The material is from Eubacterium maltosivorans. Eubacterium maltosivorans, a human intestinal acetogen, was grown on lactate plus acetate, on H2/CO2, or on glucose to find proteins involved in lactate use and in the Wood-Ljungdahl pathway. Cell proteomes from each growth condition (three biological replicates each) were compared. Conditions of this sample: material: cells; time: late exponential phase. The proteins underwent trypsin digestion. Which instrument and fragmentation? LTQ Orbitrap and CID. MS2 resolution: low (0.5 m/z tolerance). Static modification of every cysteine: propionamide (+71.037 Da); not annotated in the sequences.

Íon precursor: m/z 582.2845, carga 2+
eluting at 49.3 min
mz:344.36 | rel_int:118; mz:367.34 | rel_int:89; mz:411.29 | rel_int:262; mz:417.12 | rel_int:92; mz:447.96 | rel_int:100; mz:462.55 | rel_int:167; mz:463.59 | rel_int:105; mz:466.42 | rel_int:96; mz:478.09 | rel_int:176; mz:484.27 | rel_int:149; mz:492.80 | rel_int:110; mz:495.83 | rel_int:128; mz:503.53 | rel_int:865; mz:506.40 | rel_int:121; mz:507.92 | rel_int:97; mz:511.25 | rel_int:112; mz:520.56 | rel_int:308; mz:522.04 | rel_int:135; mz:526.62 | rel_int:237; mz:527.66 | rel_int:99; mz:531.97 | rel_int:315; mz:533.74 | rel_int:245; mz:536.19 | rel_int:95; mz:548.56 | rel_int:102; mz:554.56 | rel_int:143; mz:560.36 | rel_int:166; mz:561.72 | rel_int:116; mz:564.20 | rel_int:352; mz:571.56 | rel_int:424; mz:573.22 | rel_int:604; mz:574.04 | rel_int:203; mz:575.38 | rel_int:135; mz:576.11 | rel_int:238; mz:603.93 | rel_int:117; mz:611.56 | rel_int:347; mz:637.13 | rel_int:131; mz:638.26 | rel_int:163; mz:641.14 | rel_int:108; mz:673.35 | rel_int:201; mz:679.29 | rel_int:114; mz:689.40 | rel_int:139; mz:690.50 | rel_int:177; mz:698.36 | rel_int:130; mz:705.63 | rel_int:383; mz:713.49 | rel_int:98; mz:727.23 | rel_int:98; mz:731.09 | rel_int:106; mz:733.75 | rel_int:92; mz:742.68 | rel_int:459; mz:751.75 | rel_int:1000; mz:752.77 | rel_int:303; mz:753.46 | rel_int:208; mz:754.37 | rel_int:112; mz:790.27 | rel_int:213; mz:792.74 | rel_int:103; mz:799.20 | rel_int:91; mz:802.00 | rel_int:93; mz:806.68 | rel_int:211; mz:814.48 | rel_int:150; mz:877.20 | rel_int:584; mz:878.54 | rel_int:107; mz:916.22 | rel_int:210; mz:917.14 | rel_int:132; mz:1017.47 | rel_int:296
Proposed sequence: TGKGFFDYTK
Match confidence: 90%
Calculated monoisotopic mass: 1162.5659 Da
Precursor mass error: -9.8 ppm
From protein: 3-hydroxybutyryl-CoA dehydrogenase (CPZ25_015205, A0A4P9CAI7)
Position in protein: 270-279
Species: Eubacterium maltosivorans
Measured neutral mass: 1162.554 Da
Residues the ladder does not order: Y8-T9
Fragment ions:
- 411.29: y3 +YTK
- 673.35: y5 +FD
- 877.20: y7 +GF
- 503.53: y8²⁺ +K
- 531.97: y9²⁺ +G
- 344.36: b4
- 638.26: b6 +FF
- 753.46: b7 +D
- 1017.47: b9 +YT
- 573.22: precursor-H2O²⁺
- 754.37: b7+i